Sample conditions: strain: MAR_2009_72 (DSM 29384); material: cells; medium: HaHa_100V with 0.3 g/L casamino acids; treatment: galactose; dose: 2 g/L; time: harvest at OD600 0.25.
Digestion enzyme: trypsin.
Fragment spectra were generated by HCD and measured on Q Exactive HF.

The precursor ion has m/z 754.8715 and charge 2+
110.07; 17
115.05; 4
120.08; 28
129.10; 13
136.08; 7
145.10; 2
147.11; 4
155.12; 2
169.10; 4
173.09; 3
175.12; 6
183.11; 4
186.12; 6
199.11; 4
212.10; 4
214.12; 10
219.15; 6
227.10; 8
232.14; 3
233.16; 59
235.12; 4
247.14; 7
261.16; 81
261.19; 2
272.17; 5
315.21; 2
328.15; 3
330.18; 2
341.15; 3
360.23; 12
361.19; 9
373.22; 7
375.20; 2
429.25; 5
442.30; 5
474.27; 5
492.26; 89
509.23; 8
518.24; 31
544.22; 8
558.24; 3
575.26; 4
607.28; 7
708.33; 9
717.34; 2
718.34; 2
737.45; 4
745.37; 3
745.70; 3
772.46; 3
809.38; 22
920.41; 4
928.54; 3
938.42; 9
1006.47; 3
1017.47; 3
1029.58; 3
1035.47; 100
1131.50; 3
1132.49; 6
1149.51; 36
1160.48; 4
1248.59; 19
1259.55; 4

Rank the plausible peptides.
{"IFVNPETTDPYGR": "almost certain, 99%"}

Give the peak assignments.
120.08 F immonium, 136.08 Y immonium, 175.12 y1, 186.12 internal VN-CO, 199.11 internal PE-CO, 212.10 internal NP, 214.12 internal VN, 219.15 internal FV-CO, 227.10 internal PE, 232.14 y2, 233.16 a2, 247.14 internal FV, 261.16 b2, 328.15 internal PET, 341.15 internal NPE, 360.23 b3, 361.19 internal FVN, 474.27 b4, 492.26 y4, 509.23 y9-H2O++, 518.24 y9++, 544.22 internal PETTD, 575.26 y10++, 607.28 y5, 708.33 y6, 809.38 y7, 920.41 y8-H2O, 938.42 y8, 1017.47 y9-H2O, 1035.47 y9, 1131.50 y10-H2O, 1132.49 y10-NH3, 1149.51 y10, 1248.59 y11

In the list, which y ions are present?
y1, y2, y4, y5, y6, y7, y8, y9, y10 and y11.